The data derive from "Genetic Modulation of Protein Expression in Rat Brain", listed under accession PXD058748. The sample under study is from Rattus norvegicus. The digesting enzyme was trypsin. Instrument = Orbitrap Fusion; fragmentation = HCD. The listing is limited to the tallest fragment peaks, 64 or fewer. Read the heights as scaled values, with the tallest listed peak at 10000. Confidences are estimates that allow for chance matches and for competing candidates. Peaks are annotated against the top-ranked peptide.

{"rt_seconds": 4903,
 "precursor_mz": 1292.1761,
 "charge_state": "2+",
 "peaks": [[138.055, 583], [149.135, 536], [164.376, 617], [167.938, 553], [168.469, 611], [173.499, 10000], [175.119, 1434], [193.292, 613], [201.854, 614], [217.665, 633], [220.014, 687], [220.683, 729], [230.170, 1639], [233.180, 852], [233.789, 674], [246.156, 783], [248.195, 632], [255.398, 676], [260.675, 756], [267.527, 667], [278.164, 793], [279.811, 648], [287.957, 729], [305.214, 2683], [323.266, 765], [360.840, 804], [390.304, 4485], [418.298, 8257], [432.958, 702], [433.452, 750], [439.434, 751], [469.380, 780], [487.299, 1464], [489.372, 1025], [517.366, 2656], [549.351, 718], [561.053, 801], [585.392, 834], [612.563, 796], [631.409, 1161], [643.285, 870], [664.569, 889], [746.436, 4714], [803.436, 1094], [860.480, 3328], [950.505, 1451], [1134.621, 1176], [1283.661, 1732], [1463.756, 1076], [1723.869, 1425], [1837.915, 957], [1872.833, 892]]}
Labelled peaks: 175.119 is y1, 246.156 is y2, 487.299 is y5, 803.436 is y8, 950.505 is y9, 1134.621 is y11, 1463.756 is y15, 1723.869 is y17, 1837.915 is y18, 418.298 is b1, 517.366 is b2, 631.409 is b3, 746.436 is b4, 860.480 is b5, 390.304 is a1, 489.372 is a2, 1283.661 is precursor-NH3 2+, 305.214 is cleaved tag
Proposed sequence: [+304.2071]-IVNDNPYGNGTAIFTTNGAIAR (prob. 99%)
Monoisotopic mass: 2582.3414 Da; Explained intensity: 54%; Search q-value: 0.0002; Residues the ladder does not order: P6-Y7, G8-T11, A12-I13, T15-N17, G18-I20